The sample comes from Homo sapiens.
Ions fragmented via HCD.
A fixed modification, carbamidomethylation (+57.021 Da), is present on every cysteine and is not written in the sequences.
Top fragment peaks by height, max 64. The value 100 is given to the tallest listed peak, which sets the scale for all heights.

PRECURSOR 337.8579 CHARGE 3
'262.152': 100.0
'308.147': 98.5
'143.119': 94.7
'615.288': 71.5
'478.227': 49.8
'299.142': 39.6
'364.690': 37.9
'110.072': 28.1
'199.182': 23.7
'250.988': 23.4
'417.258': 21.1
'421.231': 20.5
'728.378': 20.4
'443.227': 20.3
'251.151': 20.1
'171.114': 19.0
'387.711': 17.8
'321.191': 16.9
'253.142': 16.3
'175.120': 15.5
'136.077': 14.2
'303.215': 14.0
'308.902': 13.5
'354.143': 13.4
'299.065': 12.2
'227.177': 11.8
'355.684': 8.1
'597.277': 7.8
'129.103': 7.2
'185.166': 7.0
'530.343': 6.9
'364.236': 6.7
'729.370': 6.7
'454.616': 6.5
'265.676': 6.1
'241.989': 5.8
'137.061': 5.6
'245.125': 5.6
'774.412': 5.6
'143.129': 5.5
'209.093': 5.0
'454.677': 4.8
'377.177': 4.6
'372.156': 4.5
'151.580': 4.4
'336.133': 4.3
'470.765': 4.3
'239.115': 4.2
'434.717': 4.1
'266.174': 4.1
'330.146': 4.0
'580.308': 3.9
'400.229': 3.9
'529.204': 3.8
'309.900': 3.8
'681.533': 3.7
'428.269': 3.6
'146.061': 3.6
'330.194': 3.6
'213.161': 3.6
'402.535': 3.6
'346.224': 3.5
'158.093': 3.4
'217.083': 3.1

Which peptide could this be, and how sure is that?
1. AVILHTDSR: confident, 99%

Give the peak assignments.
110.072: immonium H
143.119: a2
158.093: y1-NH3
171.114: b2
175.120: y1
185.166: internal VI-CO
199.182: internal IL-CO
213.161: internal VI
217.083: internal TD
227.177: internal IL
239.115: internal HT
245.125: y2-NH3
251.151: internal LH
262.152: y2
299.142: y5-H2O 2+
308.147: y5 2+
336.133: internal HTD-H2O
354.143: internal HTD
355.684: y6-H2O 2+
364.236: internal ILH
364.690: y6 2+
377.177: y3
421.231: y7 2+
470.765: y8 2+
478.227: y4
597.277: y5-H2O
615.288: y5
728.378: y6

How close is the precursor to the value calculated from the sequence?
The expected m/z is 337.8576, making the error +1.0 ppm.

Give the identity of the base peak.
The signal at m/z 262.152 corresponds to y2, namely the last 2 residues (SR), charge 1+.

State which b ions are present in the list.
b2.